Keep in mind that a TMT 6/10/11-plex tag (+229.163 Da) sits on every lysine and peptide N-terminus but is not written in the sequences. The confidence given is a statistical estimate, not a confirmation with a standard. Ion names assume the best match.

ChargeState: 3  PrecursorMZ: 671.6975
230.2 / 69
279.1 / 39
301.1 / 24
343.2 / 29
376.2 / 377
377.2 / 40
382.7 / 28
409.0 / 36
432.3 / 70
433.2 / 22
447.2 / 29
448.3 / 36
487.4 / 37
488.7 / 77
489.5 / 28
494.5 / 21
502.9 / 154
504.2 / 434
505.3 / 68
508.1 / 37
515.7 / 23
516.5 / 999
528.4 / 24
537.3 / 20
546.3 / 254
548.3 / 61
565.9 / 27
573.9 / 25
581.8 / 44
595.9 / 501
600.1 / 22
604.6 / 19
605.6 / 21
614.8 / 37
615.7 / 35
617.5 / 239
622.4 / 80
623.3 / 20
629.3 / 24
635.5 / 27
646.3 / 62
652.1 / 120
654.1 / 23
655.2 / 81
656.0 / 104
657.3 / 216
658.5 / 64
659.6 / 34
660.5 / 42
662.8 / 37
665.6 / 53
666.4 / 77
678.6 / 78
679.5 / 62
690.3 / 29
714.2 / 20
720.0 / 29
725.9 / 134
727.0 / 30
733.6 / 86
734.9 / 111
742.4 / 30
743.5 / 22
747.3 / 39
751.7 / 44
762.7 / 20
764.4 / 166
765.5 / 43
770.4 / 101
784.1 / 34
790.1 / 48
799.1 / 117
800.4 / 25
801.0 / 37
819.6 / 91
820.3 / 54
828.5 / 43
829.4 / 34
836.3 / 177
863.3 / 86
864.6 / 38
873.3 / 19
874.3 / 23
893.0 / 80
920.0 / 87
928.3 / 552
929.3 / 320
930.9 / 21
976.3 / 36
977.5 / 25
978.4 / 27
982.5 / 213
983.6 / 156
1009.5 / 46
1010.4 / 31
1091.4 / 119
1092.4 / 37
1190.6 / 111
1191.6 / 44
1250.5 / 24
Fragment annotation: 376.2 y1, 447.2 y2, 548.3 y3, 1009.5 y6, 573.9 y7^2, 622.4 y8^2, 800.4 y11^2, 836.3 y12^2, 343.2 b1, 528.4 b3, 657.3 b4, 770.4 b5, 502.9 b7^2, 1190.6 b8, 595.9 b8^2, 733.6 b10^2, 819.6 b12^2, 377.2 y1 M+1, 658.5 b4 M+1, 1010.4 y6 M+1, 1191.6 b8 M+1
Best candidate: LANELPDWFQTAK, carrying a sodium ion in place of a proton (+21.982 Da) at an undetermined site, probability 90%
From protein: Tight junction protein 2 (TJP2, Q9UDY2)
Residues: 747-759
Protein's organism: Homo sapiens

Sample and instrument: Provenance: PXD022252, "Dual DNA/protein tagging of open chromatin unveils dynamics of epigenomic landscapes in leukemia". Sampled organism(s): Homo sapiens. Conditions of this sample: material: nuclear lysate; extract: streptavidin enrichment of biotin-tagged chromatin proteins. Digestion: trypsin. Acquisition: CID on LTQ Orbitrap. Low-resolution MS/MS; allow 0.5 m/z on fragment masses.